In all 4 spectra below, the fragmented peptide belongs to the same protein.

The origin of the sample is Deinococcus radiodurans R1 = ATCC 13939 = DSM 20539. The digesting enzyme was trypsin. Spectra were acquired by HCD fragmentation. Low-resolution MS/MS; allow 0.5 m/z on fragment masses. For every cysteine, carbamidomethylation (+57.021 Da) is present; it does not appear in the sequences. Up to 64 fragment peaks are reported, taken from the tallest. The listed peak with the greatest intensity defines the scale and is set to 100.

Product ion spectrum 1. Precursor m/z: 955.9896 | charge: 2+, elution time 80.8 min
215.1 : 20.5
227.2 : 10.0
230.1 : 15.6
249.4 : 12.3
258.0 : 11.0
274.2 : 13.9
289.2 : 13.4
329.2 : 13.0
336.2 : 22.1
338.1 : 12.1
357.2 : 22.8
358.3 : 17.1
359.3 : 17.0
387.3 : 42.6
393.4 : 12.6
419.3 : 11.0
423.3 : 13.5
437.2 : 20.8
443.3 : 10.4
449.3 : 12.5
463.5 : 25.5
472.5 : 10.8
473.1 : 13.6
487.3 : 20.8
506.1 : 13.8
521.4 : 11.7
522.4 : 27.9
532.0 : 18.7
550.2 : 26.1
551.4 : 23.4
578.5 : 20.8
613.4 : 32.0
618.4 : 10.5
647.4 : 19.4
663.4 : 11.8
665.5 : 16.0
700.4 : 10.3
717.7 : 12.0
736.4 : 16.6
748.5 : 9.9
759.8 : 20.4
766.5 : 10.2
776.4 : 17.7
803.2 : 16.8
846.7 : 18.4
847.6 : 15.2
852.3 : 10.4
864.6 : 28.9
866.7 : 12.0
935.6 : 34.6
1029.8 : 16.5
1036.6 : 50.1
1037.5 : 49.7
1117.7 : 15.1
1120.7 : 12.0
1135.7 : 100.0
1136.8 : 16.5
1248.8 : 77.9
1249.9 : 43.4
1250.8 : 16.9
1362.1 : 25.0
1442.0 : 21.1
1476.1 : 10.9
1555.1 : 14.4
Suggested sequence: YGDTLLLVTAQASDTQSK (99%)
Annotated peaks:
  1135.7 y11
  1248.8 y12
  1036.6 y10
  1249.9 y12 M+1
  935.6 y9
  864.6 y8
  522.4 a5
  463.5 y4
  336.2 b3
  437.2 b4
  578.5 y5
  647.4 y6-H2O
  776.4 b7
  736.4 y7
  1029.8 b10-H2O
  1136.8 y11 M+1
  665.5 y6
  1117.7 y11-H2O
  663.4 b6
  419.3 b4-H2O
  748.5 a7

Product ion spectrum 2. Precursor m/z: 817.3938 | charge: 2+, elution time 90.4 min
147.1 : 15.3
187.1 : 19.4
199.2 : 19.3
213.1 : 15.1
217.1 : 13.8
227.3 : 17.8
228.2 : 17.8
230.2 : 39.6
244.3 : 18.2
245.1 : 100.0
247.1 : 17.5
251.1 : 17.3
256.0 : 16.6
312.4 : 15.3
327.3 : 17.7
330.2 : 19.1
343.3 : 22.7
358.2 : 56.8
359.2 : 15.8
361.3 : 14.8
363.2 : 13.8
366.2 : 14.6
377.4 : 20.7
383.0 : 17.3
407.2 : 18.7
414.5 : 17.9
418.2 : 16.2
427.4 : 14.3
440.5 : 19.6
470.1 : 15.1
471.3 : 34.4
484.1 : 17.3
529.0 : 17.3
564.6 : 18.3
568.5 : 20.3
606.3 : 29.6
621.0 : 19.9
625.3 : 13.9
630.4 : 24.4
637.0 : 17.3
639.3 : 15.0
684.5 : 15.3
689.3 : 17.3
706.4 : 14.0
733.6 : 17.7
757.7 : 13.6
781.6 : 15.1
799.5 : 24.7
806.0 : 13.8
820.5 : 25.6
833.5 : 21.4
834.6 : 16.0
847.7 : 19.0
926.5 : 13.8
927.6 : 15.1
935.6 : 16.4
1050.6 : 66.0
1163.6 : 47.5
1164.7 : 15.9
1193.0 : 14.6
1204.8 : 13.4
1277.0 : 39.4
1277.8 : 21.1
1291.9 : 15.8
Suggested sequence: DEILIDDLTAESGDK (99%)
Annotated peaks:
  245.1 b2
  1050.6 y10
  358.2 b3
  1163.6 y11
  471.3 b4
  606.3 y6
  820.5 y8
  330.2 a3
  935.6 y9
  1164.7 y11 M+1
  359.2 b3 M+1
  147.1 y1
  927.6 b8
  217.1 a2

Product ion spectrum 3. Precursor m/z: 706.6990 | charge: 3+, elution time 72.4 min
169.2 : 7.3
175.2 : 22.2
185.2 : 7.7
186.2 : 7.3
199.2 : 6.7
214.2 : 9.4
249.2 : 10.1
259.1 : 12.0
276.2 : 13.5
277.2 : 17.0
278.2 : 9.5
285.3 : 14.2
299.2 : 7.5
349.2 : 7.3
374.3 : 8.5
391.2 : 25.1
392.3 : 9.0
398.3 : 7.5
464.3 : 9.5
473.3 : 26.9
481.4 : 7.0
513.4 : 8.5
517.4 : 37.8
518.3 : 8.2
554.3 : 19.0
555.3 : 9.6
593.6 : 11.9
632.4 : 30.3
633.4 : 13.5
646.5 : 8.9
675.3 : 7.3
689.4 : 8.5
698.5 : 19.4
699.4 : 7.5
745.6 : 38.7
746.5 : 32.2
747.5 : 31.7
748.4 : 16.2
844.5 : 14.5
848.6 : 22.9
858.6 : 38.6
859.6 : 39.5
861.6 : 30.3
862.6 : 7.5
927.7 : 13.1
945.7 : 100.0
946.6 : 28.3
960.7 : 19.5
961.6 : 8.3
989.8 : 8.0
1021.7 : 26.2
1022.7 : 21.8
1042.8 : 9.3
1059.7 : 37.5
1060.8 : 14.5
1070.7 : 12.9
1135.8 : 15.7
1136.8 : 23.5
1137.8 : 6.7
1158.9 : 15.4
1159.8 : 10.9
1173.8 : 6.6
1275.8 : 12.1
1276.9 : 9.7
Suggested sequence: VGQIDGQYVVNPTTEQLTR (99%)
Annotated peaks:
  945.7 y8
  517.4 y4
  1059.7 y9 or b10
  747.5 y6
  861.6 b8
  946.6 y8 M+1
  848.6 y7
  175.2 y1
  960.7 b9
  698.5 b7
  748.4 y6 M+1
  1158.9 y10
  844.5 b8-NH3
  285.3 b3
  927.7 y8-H2O
  1159.8 y10 M+1
  646.5 y5
  513.4 b5
  961.6 b9 M+1
  518.3 y4 M+1
  699.4 b7 M+1
  862.6 b8 M+1
  398.3 b4
  1173.8 b11

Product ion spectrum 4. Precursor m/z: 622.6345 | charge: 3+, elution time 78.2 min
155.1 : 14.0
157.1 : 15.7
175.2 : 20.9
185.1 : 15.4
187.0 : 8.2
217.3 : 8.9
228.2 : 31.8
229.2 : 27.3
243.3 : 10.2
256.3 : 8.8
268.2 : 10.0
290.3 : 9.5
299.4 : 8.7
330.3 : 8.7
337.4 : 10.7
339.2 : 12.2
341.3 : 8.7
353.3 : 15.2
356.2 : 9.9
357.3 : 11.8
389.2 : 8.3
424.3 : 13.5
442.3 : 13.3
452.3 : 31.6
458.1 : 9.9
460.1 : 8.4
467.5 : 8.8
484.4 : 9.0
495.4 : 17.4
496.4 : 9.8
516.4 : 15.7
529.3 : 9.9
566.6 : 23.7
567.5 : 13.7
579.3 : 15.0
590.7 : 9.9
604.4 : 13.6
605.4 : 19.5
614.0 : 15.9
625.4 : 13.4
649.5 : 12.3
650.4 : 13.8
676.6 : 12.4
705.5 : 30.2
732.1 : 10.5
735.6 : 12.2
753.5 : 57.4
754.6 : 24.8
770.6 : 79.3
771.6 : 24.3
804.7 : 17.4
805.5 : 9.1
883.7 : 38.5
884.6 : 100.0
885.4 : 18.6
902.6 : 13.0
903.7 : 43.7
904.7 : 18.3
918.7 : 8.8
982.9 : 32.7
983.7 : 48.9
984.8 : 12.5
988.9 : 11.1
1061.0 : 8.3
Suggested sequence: APVAGVAM[+15.9949]GLVMEGDNYR (99%)
Annotated peaks:
  884.6 y7
  770.6 b9
  753.5 y6
  983.7 y8
  883.7 b10
  982.9 b11
  452.3 y3
  754.6 y6 M+1
  771.6 b9 M+1
  566.6 b7
  175.2 y1
  885.4 y7 M+1
  495.4 b6
  650.4 b14++
  984.8 y8 M+1
  268.2 b3

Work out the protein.
Polyribonucleotide nucleotidyltransferase (pnp, Q9RSR1).

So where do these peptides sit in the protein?
YGDTLLLVTAQASDTQSK (34-51), VGQIDGQYVVNPTTEQLTR (152-170), DEILIDDLTAESGDK (365-379), APVAGVAMGLVMEGDNYR (463-480).

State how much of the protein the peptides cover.
The sequence coverage is 70 of 779 residues, equal to 9%.